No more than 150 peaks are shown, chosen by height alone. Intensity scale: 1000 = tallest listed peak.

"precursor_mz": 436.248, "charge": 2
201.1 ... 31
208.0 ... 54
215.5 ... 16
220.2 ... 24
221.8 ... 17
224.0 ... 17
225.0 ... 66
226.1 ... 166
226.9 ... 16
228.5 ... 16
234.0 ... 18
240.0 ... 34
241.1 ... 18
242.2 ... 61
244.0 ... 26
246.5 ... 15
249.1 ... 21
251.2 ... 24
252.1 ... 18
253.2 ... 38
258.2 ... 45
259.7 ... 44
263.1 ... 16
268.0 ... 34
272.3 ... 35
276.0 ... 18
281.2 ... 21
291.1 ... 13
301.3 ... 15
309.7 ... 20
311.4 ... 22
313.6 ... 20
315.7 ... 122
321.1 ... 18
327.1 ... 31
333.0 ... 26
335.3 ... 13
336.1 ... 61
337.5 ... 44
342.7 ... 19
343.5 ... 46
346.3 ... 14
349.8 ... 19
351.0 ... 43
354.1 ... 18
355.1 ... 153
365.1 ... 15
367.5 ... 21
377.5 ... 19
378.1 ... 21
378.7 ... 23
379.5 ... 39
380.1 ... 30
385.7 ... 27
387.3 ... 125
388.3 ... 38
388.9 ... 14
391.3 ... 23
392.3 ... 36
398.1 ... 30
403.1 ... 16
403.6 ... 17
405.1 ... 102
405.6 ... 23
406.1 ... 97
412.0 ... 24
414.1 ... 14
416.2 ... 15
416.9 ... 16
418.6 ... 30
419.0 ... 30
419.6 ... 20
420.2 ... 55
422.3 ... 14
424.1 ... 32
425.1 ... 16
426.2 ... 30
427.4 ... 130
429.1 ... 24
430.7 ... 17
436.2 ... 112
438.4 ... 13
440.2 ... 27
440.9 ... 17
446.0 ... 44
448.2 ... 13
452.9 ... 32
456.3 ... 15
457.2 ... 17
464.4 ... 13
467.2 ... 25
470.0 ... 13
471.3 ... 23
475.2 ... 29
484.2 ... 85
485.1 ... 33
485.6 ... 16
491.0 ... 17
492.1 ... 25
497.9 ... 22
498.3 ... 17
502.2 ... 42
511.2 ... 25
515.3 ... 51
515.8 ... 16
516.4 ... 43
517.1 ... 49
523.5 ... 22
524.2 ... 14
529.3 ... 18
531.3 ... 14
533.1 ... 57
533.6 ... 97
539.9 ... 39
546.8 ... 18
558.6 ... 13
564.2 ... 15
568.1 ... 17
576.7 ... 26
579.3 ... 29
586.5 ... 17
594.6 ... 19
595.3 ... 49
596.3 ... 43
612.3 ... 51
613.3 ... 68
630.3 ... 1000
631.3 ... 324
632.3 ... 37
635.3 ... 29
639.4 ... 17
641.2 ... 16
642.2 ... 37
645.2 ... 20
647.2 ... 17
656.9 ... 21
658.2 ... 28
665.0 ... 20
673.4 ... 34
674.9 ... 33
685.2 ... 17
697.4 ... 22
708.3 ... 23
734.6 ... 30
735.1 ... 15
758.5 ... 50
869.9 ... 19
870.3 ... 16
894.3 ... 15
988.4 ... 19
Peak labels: 630.3 y5; 631.3 y5 isotope; 427.4 prec-H2O²⁺; 387.3 y3-H2O; 315.7 y5²⁺; 405.1 y3; 242.2 b2; 612.3 y5-H2O; 758.5 y6; 579.3 b5-NH3; 467.2 b4
Best match: LKPQEEK (confidence 80%); anything else (confidence 20%)
Precursor neutral mass: 870.481 Da

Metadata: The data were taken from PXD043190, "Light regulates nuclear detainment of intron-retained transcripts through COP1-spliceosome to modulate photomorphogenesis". The sample was sourced from Arabidopsis thaliana. Sample conditions: genotype: DCS6 overexpression (YFP tag); treatment: immunoprecipitation bait DCS6 (YFP tag). Digest: trypsin. The measurements used Orbitrap Fusion as the mass spectrometer and HCD for fragmentation. Fragments were measured at unit resolution, so match them within 0.5 m/z.